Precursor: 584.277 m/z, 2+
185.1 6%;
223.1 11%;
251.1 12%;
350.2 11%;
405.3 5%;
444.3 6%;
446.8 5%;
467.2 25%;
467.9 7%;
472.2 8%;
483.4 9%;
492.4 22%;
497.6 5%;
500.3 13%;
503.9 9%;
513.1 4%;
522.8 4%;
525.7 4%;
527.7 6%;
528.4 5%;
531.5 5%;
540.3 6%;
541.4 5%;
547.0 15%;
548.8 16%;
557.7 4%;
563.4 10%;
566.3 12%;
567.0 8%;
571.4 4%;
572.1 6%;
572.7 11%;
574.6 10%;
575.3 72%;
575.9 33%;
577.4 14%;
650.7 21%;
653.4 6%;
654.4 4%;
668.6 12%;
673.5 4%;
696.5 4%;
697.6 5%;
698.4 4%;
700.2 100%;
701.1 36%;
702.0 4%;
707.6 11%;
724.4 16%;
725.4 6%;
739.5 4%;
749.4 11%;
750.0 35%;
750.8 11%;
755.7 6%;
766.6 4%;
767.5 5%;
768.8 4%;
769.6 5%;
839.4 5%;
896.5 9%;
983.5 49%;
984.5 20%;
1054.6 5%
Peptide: IASGDFGDVMR, probability 0.99
Intensity explained: 30%; Bonds covered: 7 of 10; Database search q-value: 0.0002; Protein: TOG domain-containing protein (CHLRE_03g149800v5, A0A2K3DVM6); Protein's organism: Chlamydomonas reinhardtii; Order not shown by the fragments: G7-D8, V9-R11
Explained peaks:
185.1  b2+
405.3  y3+
444.3  b5+
483.4  y9-H2O++
492.4  y9++
575.3  p-H2O++
577.4  y5+
724.4  y6+
725.4  y6+ isotope
839.4  y7+
896.5  y8+
983.5  y9+
984.5  y9+ isotope
1054.6  y10+

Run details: The origin of the sample is Chlamydomonas reinhardtii. Sample conditions: run type: fraction series; strain: UTEX 2337 (cell wall-less); material: whole cells; extract: nuclear extract (CelLytic PN kit); method: size exclusion fractionation (BioSep-SEC-s4000), Orbitrap Fusion; fraction: 27. Cleaved with trypsin. The fragment scans are low resolution (about ±0.5 m/z).